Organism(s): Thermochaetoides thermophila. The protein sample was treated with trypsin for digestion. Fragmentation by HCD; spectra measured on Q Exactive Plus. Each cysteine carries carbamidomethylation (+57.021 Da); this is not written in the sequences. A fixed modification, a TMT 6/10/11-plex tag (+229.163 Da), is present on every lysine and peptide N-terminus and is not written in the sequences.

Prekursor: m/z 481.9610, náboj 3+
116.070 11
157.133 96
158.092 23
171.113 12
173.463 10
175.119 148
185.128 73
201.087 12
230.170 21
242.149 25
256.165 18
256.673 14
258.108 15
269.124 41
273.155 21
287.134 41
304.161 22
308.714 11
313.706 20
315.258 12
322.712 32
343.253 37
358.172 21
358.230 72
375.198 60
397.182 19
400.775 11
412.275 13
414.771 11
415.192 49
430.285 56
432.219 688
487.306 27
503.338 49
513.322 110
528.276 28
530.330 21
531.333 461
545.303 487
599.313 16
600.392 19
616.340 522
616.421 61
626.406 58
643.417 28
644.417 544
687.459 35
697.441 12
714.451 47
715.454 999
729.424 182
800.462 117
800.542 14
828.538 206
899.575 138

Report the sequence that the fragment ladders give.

Precursor: m/z 481.9610; charge: 3+; neutral mass: 1442.861 Da.

Here is the y series, read from the C-terminus and starting from water plus a proton (19.018):
y1 175.119: +156.101 = R
y2 304.161: +129.042 = E
y3 375.198: +71.037 = A
y4 432.219: +57.021 = G
y5 545.303: +113.084 = L/I
y6 616.340: +71.037 = A
y7 729.424: +113.084 = L/I
y8 800.462: +71.038 = A
End of the y ladder to MH+: 643.41 = a stretch that the mass alone does not identify

b ladder from the N-terminus, baseline proton = 1.007:
b1 343.253: +342.246 = L/I with the terminal +229.16
b2 430.285: +87.032 = S
b3 531.333: +101.048 = T
b4 644.417: +113.084 = L/I
b5 715.454: +71.037 = A
b6 828.538: +113.084 = L/I
b7 899.575: +71.037 = A

Result: LSTIALALGAER, 1442.866 Da (calculated). Note that the steps do not separate L from I.

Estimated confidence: confident
What each peak is:
157.133 → int. IA-CO
158.092 → y1-NH3
171.113 → int. LG
175.119 → y1
185.128 → int. IA
201.087 → int. AE
230.170 → whole tag
242.149 → int. ALG
256.165 → int. ALA
258.108 → int. GAE
273.155 → y5++
287.134 → y2-NH3
304.161 → y2
315.258 → a1
343.253 → b1
358.172 → y3-NH3
375.198 → y3
412.275 → b2-H2O
415.192 → y4-NH3
430.285 → b2
432.219 → y4
503.338 → a3
513.322 → b3-H2O
528.276 → y5-NH3
531.333 → b3
545.303 → y5
599.313 → y6-NH3
616.340 → y6
616.421 → a4
626.406 → b4-H2O
644.417 → b4
687.459 → a5
697.441 → b5-H2O
715.454 → b5
729.424 → y7
800.462 → y8
800.542 → a6
828.538 → b6
899.575 → b7